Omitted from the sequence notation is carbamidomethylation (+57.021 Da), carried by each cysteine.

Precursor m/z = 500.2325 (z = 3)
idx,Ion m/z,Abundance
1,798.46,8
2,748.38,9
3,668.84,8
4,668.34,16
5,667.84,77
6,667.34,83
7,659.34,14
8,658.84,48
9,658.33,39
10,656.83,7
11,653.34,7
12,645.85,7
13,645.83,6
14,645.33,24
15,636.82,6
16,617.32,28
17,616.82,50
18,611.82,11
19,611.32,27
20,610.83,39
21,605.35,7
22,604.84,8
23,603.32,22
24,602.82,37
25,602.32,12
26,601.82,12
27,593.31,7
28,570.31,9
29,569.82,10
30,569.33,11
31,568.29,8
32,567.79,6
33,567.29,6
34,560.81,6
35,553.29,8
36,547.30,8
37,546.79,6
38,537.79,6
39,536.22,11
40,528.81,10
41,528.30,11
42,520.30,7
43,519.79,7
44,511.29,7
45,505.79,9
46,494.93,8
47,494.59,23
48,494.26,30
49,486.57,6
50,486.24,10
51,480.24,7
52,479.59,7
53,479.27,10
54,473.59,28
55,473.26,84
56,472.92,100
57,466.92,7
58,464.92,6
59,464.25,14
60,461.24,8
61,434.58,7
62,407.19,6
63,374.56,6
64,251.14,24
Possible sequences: {"DYQEKSPREVTM(ox)": "99%"}
PTMs: oxidation on M12
Molecular formula: C62H99N17O24S
Calculated mass: 1497.6770 Da
Explained intensity: 26%
Bonds covered: 7 of 11
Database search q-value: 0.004
Protein: Spectrin alpha chain, non-erythrocytic 1 (SPTAN1, Q13813)
Order not shown by the fragments: D1-Y2, K5-S6, P7-E9
Fragment ions:
- a2, 251.14
- b3, 407.19
- precursor-H2O+++, 494.26
- b4, 536.22
- y9++, 546.79
- b9++, 567.29
- y10++, 610.83
- b10++, 616.82
- b11-H2O++, 658.33
- b11++, 667.34
- y6, 748.38

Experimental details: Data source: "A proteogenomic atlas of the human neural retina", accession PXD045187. The sample analysed here came from Homo sapiens. Sample conditions: material: neural retina; clinical group: healthy (no visual impairment). The digestion used chymotrypsin. Note that the instrument was timsTOF Pro 2. Fragments were measured at unit resolution, so match them within 0.5 m/z.